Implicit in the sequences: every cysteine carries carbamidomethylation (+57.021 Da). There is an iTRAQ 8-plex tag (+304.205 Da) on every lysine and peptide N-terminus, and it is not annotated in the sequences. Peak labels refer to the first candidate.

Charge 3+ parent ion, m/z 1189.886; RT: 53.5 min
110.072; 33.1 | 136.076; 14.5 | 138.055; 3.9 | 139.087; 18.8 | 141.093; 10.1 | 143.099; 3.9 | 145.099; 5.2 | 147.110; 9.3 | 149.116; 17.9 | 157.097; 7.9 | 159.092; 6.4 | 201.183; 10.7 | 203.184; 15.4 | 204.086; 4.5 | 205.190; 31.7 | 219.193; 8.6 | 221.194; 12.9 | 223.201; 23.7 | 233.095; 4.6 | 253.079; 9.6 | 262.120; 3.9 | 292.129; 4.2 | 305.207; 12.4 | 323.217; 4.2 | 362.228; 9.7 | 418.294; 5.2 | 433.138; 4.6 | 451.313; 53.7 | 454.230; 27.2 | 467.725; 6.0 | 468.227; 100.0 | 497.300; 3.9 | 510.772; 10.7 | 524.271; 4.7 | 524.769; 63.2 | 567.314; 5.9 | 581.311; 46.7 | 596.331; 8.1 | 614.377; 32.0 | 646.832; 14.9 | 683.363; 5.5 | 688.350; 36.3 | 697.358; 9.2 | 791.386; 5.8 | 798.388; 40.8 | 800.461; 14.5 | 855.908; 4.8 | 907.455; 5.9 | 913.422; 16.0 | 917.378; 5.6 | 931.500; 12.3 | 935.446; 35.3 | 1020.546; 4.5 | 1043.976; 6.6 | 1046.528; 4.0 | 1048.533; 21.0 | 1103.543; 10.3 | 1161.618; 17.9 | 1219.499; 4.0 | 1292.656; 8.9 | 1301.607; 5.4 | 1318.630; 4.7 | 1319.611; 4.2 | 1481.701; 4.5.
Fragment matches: 110.072 -> H immonium; 136.076 -> Y immonium; 159.092 -> W immonium; 233.095 -> int MT; 262.120 -> int FN; 292.129 -> int YQ; 362.228 -> b(1); 433.138 -> int MGED; 451.313 -> y(1); 468.227 -> b(6)++; 497.300 -> a(2); 524.769 -> b(7)++; 581.311 -> b(8)++; 596.331 -> b(3); 614.377 -> y(2); 646.832 -> b(9)++; 683.363 -> b(4); 688.350 -> b(10)-H2O++; 697.358 -> b(10)++; 791.386 -> b(12)++; 798.388 -> b(5); 800.461 -> y(3); 855.908 -> b(13)++; 907.455 -> a(6); 913.422 -> b(14)++; 931.500 -> y(4); 935.446 -> b(6); 1043.976 -> b(16)++; 1046.528 -> y(5); 1048.533 -> b(7); 1103.543 -> y(6); 1161.618 -> b(8); 1292.656 -> b(9); 1301.607 -> y(8)-NH3; 1318.630 -> y(8); 1481.701 -> y(9)
Likeliest peptide: GYASDHIIMTMGEDFNYQSGDMWYK 0.99
Modifications: only the fixed ones
Formula: C145[13C]14H231N37[15N]2O48S3
Theoretical neutral mass: 3566.6406 Da
Matched intensity: 70%
Order not shown by the fragments: Y2-A3, M11-G12, F15-N16, Q18-S19

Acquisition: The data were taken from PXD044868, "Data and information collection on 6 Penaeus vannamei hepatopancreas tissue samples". Sample origin: Penaeus vannamei. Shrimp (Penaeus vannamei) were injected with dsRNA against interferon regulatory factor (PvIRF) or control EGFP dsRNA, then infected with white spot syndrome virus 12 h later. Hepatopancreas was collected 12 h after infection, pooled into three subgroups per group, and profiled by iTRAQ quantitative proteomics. Sample details: material: hepatopancreas; treatment: white spot syndrome virus infection; time: 12 h post infection. The digest was prepared with trypsin. Measurements were performed with Q Exactive HF as the instrument.